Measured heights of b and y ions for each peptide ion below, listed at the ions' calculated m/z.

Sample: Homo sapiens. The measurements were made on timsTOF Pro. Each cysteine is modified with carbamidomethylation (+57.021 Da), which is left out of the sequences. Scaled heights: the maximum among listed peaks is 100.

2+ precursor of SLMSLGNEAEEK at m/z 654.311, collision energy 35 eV
<976.458, 100> [y(9)]
<201.123, 97> [b(2)]
<889.426, 69> [y(8)]
<276.155, 65> [y(2)]
<476.235, 59> [y(4)]
<719.321, 59> [y(6)]
<605.278, 52> [y(5)]
<419.196, 51> [b(4)]
<776.342, 41> [y(7)]
<1220.583, 39> [y(11)]
<1107.499, 29> [y(10)]

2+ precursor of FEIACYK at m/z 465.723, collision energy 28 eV
<541.244, 100> [y(4)]
<654.328, 85> [y(5)]
<310.176, 84> [y(2)]
<470.207, 77> [y(3)]
<277.118, 42> [b(2)]
<390.202, 27> [b(3)]
<783.371, 27> [y(6)]

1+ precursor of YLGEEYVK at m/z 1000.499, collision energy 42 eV
<409.245, 100> [y(3)]
<592.261, 91> [b(5)]
<538.287, 60> [y(4)]
<724.351, 55> [y(6)]
<837.435, 38> [y(7)]
<854.393, 28> [b(7)]

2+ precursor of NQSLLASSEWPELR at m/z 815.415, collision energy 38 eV
<1300.690, 100> [y(11)]
<916.452, 87> [y(7)]
<443.225, 71> [b(4)]
<417.246, 45> [y(3)]
<514.298, 45> [y(4)]
<556.309, 45> [b(5)]
<1003.484, 43> [y(8)]
<714.378, 41> [b(7)]
<801.410, 36> [b(8)]
<700.378, 35> [y(5)]
<1187.605, 32> [y(10)]
<829.420, 30> [y(6)]
<1074.521, 27> [y(9)]
<1387.722, 26> [y(12)]

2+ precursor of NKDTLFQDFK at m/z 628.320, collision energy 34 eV
<358.172, 100> [b(3)]
<409.208, 71> [y(3)]
<294.181, 55> [y(2)]
<684.335, 30> [y(5)]
<898.467, 29> [y(7)]
<537.267, 25> [y(4)]
<1109.526, 22> [b(9)]
<1013.494, 21> [y(8)]

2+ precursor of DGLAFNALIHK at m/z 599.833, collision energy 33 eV
<842.488, 100> [y(7)]
<581.377, 80> [y(5)]
<915.493, 73> [b(9)]
<913.525, 67> [y(8)]
<695.420, 62> [y(6)]
<286.140, 59> [b(3)]
<357.177, 50> [b(4)]
<397.256, 47> [y(3)]
<284.172, 45> [y(2)]
<802.409, 44> [b(8)]

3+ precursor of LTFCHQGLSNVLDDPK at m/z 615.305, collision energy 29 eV
<865.912, 100> [y(15)(2+)]
<244.166, 67> [y(2)]
<587.304, 64> [y(5)]
<815.388, 61> [y(14)(2+)]
<741.854, 51> [y(13)(2+)]
<844.377, 51> [b(7)]
<686.372, 50> [y(6)]
<787.356, 48> [b(6)]
<579.772, 44> [b(10)(2+)]
<800.415, 44> [y(7)]
<661.839, 40> [y(12)(2+)]
<1000.531, 40> [y(9)]
<887.447, 34> [y(8)]
<957.461, 31> [b(8)]
<359.193, 26> [y(3)]
<1057.552, 22> [y(10)]

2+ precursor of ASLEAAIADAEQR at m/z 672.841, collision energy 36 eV
<689.321, 100> [y(6)]
<802.405, 97> [y(7)]
<873.442, 81> [y(8)]
<944.480, 79> [y(9)]
<503.257, 37> [y(4)]
<1073.522, 27> [y(10)]
<618.284, 27> [y(5)]
<543.277, 18> [b(6)]
<401.203, 18> [b(4)]
<472.240, 11> [b(5)]
<303.178, 7> [y(2)]
<656.361, 5> [b(7)]
<432.220, 4> [y(3)]
<727.398, 4> [b(8)]
<1186.606, 3> [y(11)]
<272.160, 3> [b(3)]
<842.425, 1> [b(9)]
<913.463, 1> [b(10)]
<1273.638, 1> [y(12)]
<1042.505, 1> [b(11)]
<1170.564, 1> [b(12)]

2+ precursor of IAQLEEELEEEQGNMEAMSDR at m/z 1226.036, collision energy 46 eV
<579.255, 100> [y(5)]
<313.187, 80> [b(3)]
<839.339, 65> [y(7)]
<290.146, 63> [y(2)]
<926.483, 56> [b(8)]
<813.399, 53> [b(7)]
<1267.504, 47> [y(11)]
<953.382, 45> [y(8)]
<508.218, 42> [y(4)]
<1055.526, 42> [b(9)]
<1138.462, 40> [y(10)]
<708.298, 38> [y(6)]
<555.314, 35> [b(5)]
<1638.673, 35> [y(14)]
<684.356, 34> [b(6)]
<1010.403, 30> [y(9)]
<1498.691, 30> [b(13)]
<1313.611, 27> [b(11)]
<426.271, 27> [b(4)]
<377.178, 26> [y(3)]
<1396.547, 25> [y(12)]
<1184.568, 21> [b(10)]
<1525.589, 21> [y(13)]
<1441.669, 9> [b(12)]

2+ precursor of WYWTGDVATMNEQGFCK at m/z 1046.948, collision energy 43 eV
<639.292, 100> [y(5)]
<350.150, 79> [b(2)]
<637.277, 69> [b(4)]
<1013.418, 67> [y(8)]
<809.325, 61> [b(6)]
<768.334, 58> [y(6)]
<1114.466, 49> [y(9)]
<1185.503, 49> [y(10)]
<882.377, 47> [y(7)]
<454.212, 45> [y(3)]
<1456.620, 45> [y(13)]
<511.233, 43> [y(4)]
<1284.571, 37> [y(11)]
<908.394, 35> [b(7)]
<536.229, 24> [b(3)]

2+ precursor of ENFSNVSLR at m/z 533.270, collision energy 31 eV
<822.447, 100> [y(7)]
<391.161, 82> [b(3)]
<288.203, 69> [y(2)]
<588.346, 62> [y(5)]
<675.378, 60> [y(6)]
<474.303, 25> [y(4)]

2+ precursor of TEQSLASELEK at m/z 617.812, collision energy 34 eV
<389.239, 100> [y(3)]
<559.272, 92> [b(5)]
<1004.526, 91> [y(9)]
<676.351, 83> [y(6)]
<789.435, 57> [y(7)]
<605.314, 51> [y(5)]
<630.309, 51> [b(6)]
<876.467, 49> [y(8)]
<518.282, 44> [y(4)]
<446.188, 29> [b(4)]
<1133.568, 13> [y(10)]

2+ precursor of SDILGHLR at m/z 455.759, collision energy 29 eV
<595.367, 100> [y(5)]
<708.452, 57> [y(6)]
<482.283, 57> [y(4)]
<429.234, 9> [b(4)]
<316.150, 8> [b(3)]
<425.262, 7> [y(3)]
<288.203, 6> [y(2)]
<623.315, 6> [b(6)]
<736.399, 5> [b(7)]
<823.478, 5> [y(7)]
<203.066, 4> [b(2)]

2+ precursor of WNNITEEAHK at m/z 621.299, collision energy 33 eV
<613.294, 100> [y(5)]
<714.342, 78> [y(6)]
<301.130, 46> [b(2)]
<941.469, 38> [y(8)]
<1055.512, 37> [y(9)]
<415.172, 37> [b(3)]
<1095.485, 36> [b(9)]
<827.426, 31> [y(7)]
<484.251, 25> [y(4)]